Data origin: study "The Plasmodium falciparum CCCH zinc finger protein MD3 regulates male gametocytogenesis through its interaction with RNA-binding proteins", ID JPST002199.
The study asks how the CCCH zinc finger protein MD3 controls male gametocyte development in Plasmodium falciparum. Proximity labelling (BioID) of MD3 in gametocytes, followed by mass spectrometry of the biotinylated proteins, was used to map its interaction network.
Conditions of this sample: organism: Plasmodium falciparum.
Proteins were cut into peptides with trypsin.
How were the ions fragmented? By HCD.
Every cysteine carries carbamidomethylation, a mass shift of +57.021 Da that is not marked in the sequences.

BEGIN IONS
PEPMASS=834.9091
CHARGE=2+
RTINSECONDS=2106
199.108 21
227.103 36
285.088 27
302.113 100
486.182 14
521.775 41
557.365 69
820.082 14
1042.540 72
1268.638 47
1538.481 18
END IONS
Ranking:
1. WDVPEPSEGDPSILK	good, 90%
Mods: none | Formula: C75H113N17O26 | Calculated mass: 1667.8043 Da | Bond coverage: 4 of 14 | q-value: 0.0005
Ion assignments: 199.11 (int. PE-CO) | 227.10 (int. PE) | 302.11 (b2) | 486.18 (int. PSEGD) | 521.78 (y10^2) | 557.37 (y5) | 1042.54 (y10) | 1268.64 (y12)